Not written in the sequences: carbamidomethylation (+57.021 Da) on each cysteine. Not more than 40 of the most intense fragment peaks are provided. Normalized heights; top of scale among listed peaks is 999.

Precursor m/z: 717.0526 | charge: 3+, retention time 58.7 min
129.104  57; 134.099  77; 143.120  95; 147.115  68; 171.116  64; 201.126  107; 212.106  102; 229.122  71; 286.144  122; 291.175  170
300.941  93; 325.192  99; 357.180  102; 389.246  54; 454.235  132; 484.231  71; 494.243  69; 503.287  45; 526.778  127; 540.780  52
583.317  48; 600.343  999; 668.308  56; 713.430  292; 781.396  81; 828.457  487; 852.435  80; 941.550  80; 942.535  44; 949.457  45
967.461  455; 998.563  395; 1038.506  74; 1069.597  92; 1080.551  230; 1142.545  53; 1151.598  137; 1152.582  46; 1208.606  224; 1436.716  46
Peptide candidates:
1) GSDTLGHIADIAGLDIPNLEK	0.99
PTMs: none
Monoisotopic mass: 2148.1063 Da
Error: +13.8 ppm
Share of listed intensity explained: 87%
Bonds covered: 13 of 20
Source protein: Phosphopentomutase (deoB, A0A4R9CID2)
Taxon: Carnobacterium divergens
Observed mass: 2148.136 Da
Stretches of unproven order: G1-H7, L19-E20
Interpreted peaks:
129.104  57 <y1-18>; 134.099  77 <?>; 143.120  95 <int. LG-28>; 147.115  68 <y1>; 171.116  64 <int. LG>; 201.126  107 <int. DI-28>; 212.106  102 <int. PN>; 229.122  71 <int. DI>; 286.144  122 <int. GLD>; 291.175  170 <?>
300.941  93 <?>; 325.192  99 <int. IPN>; 357.180  102 <int. NLE>; 389.246  54 <y3>; 454.235  132 <int. PNLE>; 484.231  71 <b10^2>; 494.243  69 <?>; 503.287  45 <y4>; 526.778  127 <?>; 540.780  52 <b11^2>
583.317  48 <y5-17>; 600.343  999 <y5>; 668.308  56 <b7>; 713.430  292 <y6>; 781.396  81 <b8>; 828.457  487 <y7>; 852.435  80 <b9>; 941.550  80 <y8>; 942.535  44 <?>; 949.457  45 <b10-18>
967.461  455 <b10>; 998.563  395 <y9>; 1038.506  74 <?>; 1069.597  92 <y10>; 1080.551  230 <b11>; 1142.545  53 <?>; 1151.598  137 <b12>; 1152.582  46 <?>; 1208.606  224 <b13>; 1436.716  46 <b15>

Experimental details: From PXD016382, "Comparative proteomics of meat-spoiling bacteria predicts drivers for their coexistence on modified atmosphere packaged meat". Conditions of this sample: material: bacterial cells; medium: meat simulation medium; time: exponential growth phase. The proteins had been digested by trypsin. Instrument: Q Exactive HF-X (fragmentation by HCD).